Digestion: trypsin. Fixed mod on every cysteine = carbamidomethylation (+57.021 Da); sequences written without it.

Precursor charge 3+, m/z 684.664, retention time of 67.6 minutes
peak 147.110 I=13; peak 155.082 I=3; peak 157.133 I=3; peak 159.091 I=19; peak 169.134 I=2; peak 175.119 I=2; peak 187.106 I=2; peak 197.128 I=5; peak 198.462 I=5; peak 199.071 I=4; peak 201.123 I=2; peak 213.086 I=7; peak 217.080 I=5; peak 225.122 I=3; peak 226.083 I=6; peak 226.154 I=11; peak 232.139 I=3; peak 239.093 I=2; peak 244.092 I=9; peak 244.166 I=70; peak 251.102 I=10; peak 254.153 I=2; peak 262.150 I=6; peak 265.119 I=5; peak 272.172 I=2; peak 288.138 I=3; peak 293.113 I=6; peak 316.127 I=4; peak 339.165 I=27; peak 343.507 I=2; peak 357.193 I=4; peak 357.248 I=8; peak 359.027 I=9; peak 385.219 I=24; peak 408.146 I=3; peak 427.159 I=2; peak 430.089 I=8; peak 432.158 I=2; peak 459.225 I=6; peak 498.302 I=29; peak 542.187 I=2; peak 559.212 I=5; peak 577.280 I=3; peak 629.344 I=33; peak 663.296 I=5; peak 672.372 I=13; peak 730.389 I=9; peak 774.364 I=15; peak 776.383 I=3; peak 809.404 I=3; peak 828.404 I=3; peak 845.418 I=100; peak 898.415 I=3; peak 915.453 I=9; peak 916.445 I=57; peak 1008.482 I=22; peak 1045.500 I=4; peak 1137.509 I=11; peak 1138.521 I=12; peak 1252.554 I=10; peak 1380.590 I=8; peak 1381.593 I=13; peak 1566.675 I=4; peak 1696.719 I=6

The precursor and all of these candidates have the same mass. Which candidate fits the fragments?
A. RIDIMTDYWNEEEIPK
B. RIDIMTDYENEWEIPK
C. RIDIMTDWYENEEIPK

Result: B, RIDIMTDYENEWEIPK.

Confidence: 99%
Ions assigned:
  845.42 b7
  244.17 y2
  629.34 b5
  498.30 b4
  385.22 b3
  1008.48 b8
  159.09 immonium W
  147.11 y1
  1381.59 b11+i
  672.37 y5
  1138.52 b9+i
  226.15 y2-H2O
  1137.51 b9
  915.45 y7
  244.09 int. EN
  730.39 b6
  357.25 y3
  1380.59 b11
  226.08 int. EN-H2O
  293.11 int. YE
  559.21 int. ENEW
  217.08 int. TD
  265.12 int. YE-CO
  316.13 int. EW
  1566.68 b12
  199.07 int. TD-H2O
  898.42 y7-NH3
  828.40 b7-NH3